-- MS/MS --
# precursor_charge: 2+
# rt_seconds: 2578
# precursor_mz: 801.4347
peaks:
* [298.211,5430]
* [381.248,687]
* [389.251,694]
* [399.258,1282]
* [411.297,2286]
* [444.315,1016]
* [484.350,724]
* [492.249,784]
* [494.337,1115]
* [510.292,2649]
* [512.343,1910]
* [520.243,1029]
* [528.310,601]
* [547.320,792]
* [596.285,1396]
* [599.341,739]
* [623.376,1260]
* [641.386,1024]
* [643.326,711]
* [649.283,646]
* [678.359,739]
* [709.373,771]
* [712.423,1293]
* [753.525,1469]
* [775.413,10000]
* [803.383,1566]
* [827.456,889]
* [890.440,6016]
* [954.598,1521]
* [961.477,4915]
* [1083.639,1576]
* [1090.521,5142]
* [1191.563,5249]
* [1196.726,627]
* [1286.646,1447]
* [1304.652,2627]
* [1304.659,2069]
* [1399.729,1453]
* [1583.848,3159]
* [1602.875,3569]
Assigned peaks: b3 at 298.211 | y3 at 389.251 | b4 at 411.297 | a5 at 484.350 | b5-H2O at 494.337 | b5 at 512.343 | y5 at 547.320 | y11++ at 596.285 | b6-H2O at 623.376 | b6 at 641.386 | y6 at 678.359 | y13++ at 709.373 | b7 at 712.423 | y7 at 775.413 | b8 at 827.456 | y8 at 890.440 | y9 at 961.477 | y10 at 1090.521 | y11 at 1191.563 | y12-H2O at 1286.646 | y12 at 1304.652 | y13-H2O at 1399.729
Match: ALILTEADPMSALTR
Chance of being right: 99%
Modifications: none; Chemical formula: C69H120N18O23S; Calculated mass: 1600.8494 Da; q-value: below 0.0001; Source protein: Phosphate-specific transport system accessory protein PhoU homolog (phoU, B8GYG5); Residues: 108-122; Species: Caulobacter vibrioides; Measured neutral mass: 1600.855 Da
Probably co-isolated: FGDSIESNPVILALK (2+, m/z 801.94): y4 at 444.315 | b5 at 520.243 | b6 at 649.283 | y7 at 753.525 | y9 at 954.598 | y10 at 1083.639 | y11 at 1196.726

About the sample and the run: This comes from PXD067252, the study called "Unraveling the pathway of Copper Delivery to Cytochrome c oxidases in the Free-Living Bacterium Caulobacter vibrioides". In terms of species, the sample is from Caulobacter vibrioides NA1000. Recorded for this sample: strain: NA1000; material: whole cells. The proteins were cleaved with trypsin. Spectra from timsTOF Pro.